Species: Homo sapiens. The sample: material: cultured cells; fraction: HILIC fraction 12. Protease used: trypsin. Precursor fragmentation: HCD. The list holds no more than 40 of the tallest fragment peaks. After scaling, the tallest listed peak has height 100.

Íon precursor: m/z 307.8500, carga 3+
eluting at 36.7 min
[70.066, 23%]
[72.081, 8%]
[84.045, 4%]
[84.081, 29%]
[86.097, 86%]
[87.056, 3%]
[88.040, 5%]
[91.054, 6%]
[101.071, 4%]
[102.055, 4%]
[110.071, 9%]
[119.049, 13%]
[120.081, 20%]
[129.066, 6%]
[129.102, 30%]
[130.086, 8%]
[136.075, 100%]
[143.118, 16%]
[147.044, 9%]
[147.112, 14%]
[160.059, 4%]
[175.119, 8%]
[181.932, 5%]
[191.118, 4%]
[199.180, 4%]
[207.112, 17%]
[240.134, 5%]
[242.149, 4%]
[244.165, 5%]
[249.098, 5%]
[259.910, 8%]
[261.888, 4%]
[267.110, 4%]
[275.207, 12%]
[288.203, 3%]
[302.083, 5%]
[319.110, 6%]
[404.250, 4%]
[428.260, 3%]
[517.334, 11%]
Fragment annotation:
84.045	imm. E-H2O
84.081	imm. K-NH3
86.097	imm. L/I
101.071	int. AG-CO
102.055	imm. E
129.066	int. AG
129.102	y1-H2O
130.086	y1-NH3
136.075	imm. Y
147.112	y1
207.112	a2
242.149	int. AGL
275.207	y2
404.250	y3
517.334	y4
Top hit: YAGLLEKK - 90%
PTMs: none; Precursor error: -5.4 ppm; Share of listed intensity explained: 64%; From protein: Platelet-activating factor acetylhydrolase IB subunit beta (PAFAH1B1, P43034); Taxon: Homo sapiens; Measured neutral mass: 920.528 Da; Order not shown by the fragments: Y1-L4